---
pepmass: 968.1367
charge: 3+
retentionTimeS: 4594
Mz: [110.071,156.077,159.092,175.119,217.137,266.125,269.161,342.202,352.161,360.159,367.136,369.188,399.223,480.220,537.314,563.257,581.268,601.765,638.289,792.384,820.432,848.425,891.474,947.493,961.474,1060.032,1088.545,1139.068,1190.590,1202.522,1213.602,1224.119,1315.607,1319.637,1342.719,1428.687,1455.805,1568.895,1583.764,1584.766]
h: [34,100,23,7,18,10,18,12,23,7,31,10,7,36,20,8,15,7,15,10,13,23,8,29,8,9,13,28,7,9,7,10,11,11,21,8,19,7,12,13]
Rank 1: VDHQTGPIVWGEPGTN(+0.98)GQHAFYQLIH - 0.98
Modifications: deamidation on N16; Chemical formula: C132H188N36O39; Calculated mass: 2901.3834 Da; Precursor mass error: +1.7 ppm; Matched intensity: 61%; Protein: Glucose-6-phosphate isomerase (GPI, P06744); Position in protein: 371-396; Observed mass: 2901.388 Da
Explained peaks: imm H (110.07) | y1 (156.08) | imm W (159.09) | HQ internal (266.13) | y2 (269.16) | b3 (352.16) | b4 (480.22) | b5-H2O (563.26) | b5 (581.27) | b6 (638.29) | y14++ (792.38) | y6 (820.43) | b8 (848.43) | y7 (891.47) | b9 (947.49) | b11 (1190.59) | y10 (1213.60) | b12 (1319.64) | y14 (1583.76) | y14 isotope (1584.77)

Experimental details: The sample is from Homo sapiens. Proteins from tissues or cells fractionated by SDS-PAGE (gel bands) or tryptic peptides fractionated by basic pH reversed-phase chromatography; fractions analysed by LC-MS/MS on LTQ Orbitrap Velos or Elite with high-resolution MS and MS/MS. Sample conditions: clinical group: histologically normal; time: adult; material: frontal cortex; extract: basic reversed-phase peptide fractionation; method: basic reversed-phase fractionation, LTQ Orbitrap Elite; fraction: 17. Fragmentation used: HCD.